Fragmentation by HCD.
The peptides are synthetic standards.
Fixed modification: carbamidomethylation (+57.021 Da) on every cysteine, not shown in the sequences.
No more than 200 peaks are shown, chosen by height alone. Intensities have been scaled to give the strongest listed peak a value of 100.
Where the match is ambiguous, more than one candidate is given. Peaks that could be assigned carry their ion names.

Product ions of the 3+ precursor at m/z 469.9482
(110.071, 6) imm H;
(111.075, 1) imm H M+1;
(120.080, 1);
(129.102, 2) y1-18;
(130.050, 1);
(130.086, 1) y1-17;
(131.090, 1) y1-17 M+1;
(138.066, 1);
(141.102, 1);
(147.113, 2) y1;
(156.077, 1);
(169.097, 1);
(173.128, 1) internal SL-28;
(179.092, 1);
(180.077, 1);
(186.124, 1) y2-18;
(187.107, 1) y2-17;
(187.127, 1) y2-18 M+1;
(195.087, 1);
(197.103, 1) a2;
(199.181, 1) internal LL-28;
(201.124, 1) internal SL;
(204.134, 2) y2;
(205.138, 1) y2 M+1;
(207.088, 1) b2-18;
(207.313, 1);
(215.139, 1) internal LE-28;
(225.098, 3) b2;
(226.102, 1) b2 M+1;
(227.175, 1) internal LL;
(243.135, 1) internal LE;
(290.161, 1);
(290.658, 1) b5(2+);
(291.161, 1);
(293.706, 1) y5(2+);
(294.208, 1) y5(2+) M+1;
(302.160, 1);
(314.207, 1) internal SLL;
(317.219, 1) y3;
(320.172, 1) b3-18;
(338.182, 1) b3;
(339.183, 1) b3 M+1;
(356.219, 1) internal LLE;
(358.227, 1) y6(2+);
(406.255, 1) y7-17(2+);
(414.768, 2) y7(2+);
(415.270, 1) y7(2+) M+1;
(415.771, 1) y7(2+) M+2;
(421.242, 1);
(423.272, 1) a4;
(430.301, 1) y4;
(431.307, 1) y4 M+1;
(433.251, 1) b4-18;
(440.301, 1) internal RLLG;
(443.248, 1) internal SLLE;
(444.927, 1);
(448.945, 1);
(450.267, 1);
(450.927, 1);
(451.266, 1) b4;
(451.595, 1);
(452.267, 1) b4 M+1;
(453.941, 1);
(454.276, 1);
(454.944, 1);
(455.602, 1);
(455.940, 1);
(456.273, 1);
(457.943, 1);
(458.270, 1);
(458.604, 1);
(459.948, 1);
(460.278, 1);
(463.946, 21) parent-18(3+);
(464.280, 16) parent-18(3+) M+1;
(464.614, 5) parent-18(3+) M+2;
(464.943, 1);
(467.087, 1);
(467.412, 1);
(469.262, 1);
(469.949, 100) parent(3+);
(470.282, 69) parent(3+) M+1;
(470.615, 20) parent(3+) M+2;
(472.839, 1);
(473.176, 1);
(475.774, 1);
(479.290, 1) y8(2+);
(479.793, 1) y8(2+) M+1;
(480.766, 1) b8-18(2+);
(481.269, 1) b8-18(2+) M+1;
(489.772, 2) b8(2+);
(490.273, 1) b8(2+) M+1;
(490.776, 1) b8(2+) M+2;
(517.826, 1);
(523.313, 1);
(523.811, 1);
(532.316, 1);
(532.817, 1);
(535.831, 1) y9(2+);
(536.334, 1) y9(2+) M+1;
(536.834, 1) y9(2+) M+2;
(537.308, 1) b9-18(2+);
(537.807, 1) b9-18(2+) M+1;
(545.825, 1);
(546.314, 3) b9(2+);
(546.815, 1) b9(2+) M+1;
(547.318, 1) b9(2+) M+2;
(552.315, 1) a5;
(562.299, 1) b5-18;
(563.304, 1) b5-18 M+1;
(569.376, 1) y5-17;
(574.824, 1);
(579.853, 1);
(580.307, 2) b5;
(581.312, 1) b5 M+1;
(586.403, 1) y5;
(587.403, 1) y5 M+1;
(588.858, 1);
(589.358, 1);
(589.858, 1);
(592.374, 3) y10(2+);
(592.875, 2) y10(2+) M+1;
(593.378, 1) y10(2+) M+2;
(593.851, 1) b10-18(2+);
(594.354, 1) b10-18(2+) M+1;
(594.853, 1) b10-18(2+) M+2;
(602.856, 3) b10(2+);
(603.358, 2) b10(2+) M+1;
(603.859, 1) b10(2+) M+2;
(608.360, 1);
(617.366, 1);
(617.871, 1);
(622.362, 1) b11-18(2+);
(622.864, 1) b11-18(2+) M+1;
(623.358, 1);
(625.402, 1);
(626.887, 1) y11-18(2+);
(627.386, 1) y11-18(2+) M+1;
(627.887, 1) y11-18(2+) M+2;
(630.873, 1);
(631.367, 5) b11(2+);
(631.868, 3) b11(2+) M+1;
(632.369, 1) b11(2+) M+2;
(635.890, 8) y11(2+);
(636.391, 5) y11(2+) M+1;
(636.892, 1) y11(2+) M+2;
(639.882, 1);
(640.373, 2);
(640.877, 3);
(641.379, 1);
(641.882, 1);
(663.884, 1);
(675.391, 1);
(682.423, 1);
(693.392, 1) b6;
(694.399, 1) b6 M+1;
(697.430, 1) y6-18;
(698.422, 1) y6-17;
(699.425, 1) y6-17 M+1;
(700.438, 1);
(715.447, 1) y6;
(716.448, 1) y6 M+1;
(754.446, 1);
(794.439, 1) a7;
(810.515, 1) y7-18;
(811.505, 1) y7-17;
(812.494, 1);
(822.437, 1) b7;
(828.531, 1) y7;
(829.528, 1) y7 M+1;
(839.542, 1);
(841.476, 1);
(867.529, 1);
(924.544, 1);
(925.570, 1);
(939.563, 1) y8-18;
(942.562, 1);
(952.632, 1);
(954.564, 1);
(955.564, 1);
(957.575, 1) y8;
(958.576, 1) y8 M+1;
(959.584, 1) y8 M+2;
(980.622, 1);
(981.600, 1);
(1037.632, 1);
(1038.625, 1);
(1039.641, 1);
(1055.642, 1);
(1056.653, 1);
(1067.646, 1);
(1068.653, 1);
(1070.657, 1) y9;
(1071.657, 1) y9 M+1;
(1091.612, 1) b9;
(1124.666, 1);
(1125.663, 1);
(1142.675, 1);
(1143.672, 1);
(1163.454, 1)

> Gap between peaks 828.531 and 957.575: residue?
The gap equals 129.044 and corresponds to glutamate (E), which has a residue mass of 129.043.

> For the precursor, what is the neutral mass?
1406.823 Da, found by subtracting 1.00728 from the m/z and multiplying the difference by 3.

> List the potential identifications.
HSLLELERLLGK
Certainty: 99%

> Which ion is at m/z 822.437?
The ion observed at m/z 822.437 is b7. It represents the first 7 residues (HSLLELE), charge 1+.

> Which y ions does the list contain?
y1, y2, y3, y4, y5, y6, y7, y8, y9, y10 and y11.